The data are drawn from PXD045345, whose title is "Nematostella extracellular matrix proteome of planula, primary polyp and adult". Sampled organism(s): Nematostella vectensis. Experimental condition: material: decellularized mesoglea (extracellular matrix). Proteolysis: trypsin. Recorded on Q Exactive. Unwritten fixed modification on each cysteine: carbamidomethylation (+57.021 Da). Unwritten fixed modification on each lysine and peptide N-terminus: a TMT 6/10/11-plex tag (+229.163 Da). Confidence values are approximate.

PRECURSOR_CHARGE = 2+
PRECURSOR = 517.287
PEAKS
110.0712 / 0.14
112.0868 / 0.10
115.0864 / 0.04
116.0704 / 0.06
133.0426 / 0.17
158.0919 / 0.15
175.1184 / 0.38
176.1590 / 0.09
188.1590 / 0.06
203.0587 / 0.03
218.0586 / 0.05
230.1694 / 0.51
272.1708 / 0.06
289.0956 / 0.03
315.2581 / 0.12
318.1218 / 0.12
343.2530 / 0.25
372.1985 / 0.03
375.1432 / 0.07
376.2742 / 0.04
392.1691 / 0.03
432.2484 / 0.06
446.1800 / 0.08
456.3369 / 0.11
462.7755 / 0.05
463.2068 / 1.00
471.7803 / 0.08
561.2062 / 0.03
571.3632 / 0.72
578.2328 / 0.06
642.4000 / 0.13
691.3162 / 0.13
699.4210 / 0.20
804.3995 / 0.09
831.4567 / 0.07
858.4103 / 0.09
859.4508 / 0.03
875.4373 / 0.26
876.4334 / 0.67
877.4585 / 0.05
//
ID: LLDAGCR
Probability: 0.99
Mods: only the fixed ones; Elemental formula: C40[13C]4H77N12[15N]O13S; Calculated monoisotopic mass: 1032.5589 Da; Share of listed intensity explained: 71%; Cleavages seen: 6 of 6; Species: Nematostella vectensis; Order taken from the database: none
Ions assigned:
112.0868 imm R-17
133.0426 imm C(cam)
158.0919 y1-17
175.1184 y1
218.0586 int GC
230.1694 cleaved tag
289.0956 int AGC
315.2581 a1
318.1218 y2-17
343.2530 b1
375.1432 y3-17
392.1691 y3
446.1800 y4-17
456.3369 b2
463.2068 y4
561.2062 y5-17
571.3632 b3
578.2328 y5
642.4000 b4
691.3162 y6
699.4210 b5
831.4567 a6
859.4508 b6